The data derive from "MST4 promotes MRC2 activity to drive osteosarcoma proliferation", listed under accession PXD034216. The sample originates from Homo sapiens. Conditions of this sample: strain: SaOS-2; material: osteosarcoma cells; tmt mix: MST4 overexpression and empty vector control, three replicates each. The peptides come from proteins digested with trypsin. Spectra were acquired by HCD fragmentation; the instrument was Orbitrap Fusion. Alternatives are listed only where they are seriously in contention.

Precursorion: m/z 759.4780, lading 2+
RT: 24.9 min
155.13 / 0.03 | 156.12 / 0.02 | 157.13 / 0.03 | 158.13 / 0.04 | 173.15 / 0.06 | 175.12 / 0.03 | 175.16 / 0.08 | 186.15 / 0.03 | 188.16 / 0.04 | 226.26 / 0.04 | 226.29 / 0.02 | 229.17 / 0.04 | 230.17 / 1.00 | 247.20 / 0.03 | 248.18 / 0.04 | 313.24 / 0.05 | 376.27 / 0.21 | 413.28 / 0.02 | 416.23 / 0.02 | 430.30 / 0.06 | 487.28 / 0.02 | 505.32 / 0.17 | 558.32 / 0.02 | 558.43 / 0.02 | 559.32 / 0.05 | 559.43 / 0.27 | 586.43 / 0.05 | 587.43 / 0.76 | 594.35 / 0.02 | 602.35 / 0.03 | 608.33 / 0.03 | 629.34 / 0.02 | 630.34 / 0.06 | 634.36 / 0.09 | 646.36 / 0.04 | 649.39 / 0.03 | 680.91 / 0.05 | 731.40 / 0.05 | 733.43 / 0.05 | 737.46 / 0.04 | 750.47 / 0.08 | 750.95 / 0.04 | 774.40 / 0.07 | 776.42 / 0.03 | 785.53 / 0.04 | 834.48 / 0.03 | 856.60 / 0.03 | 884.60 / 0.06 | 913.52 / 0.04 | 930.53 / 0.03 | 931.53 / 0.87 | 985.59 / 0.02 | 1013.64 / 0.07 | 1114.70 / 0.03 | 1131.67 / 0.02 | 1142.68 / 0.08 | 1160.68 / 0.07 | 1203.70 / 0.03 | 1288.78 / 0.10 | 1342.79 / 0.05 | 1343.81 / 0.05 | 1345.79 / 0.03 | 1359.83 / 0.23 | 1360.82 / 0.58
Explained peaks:
376.27 → y1 +K(+229.16)
505.32 → y2 +E
634.36 → y3 +E
733.43 → y4 +V
834.48 → y5 +T
931.53 → y6 +P
587.43 → b1 +(+229.16)-K(+229.16)
785.53 → b3 +PT
884.60 → b4 +V
1013.64 → b5 +E
1142.68 → b6 +E
913.52 → y6-H2O
559.43 → a1
856.60 → a4
750.47 → parent-H2O++
230.17 → cleaved tag
Best match: (+229.16)-K(+229.16)PTVEEK(+229.16) (almost certain, 99%)
Calculated monoisotopic mass: 1516.9433 Da; Precursor error: -1.2 ppm; Bonds covered: 6 of 6; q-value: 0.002; Organism: Homo sapiens; Measured neutral mass: 1516.941 Da